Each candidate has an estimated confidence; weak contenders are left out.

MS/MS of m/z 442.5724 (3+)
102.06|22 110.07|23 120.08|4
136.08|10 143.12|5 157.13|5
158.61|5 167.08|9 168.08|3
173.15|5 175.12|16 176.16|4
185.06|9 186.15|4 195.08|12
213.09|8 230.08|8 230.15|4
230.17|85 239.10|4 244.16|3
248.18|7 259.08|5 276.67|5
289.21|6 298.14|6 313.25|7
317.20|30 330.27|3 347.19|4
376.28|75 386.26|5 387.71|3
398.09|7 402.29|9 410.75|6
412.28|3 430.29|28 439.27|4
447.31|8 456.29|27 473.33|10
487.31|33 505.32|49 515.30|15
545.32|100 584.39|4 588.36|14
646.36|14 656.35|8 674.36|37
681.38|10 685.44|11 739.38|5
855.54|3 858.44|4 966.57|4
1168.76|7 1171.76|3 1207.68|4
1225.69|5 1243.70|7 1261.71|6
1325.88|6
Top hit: (tmt)-SLDEM(ox)EK(tmt) (secure, 99%)
Formula: C50[13C]8H98N10[15N]2O20S; Monoisotopic mass: 1324.6950 Da; Error: +0.3 ppm; Matched intensity: 60%; From protein: Splicing factor, proline- and glutamine-rich (SFPQ, P23246); Observed mass: 1324.695 Da; Order not fixed by the main ion series: none
Fragment matches: 376.28 [y1], 505.32 [y2], 317.20 [b1], 430.29 [b2], 545.32 [b3], 674.36 [b4], 487.31 [y2-18], 244.16 [y2-18^2], 588.36 [y3-64], 412.28 [b2-18], 656.35 [b4-18], 289.21 [a1], 402.29 [a2], 646.36 [a4], 102.06 [imm E], 230.17 [tag ion]

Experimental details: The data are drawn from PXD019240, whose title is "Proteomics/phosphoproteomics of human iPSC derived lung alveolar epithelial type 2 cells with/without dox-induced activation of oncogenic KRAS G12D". Sample origin: Homo sapiens. Recorded for this sample: strain: iPSC line with NKX2-1 GFP and SFTPC tdTomato reporters; material: iPSC-derived alveolar epithelial type 2 cells; genotype: doxycycline-inducible KRAS G12D in AAVS1; extract: whole proteome; tmt mix: doxycycline vs vehicle. Proteins were proteolysed with trypsin. Acquisition was done on Q Exactive HF-X. Processing: isotope clusters collapsed and converted to charge 1; other peaks left as measured.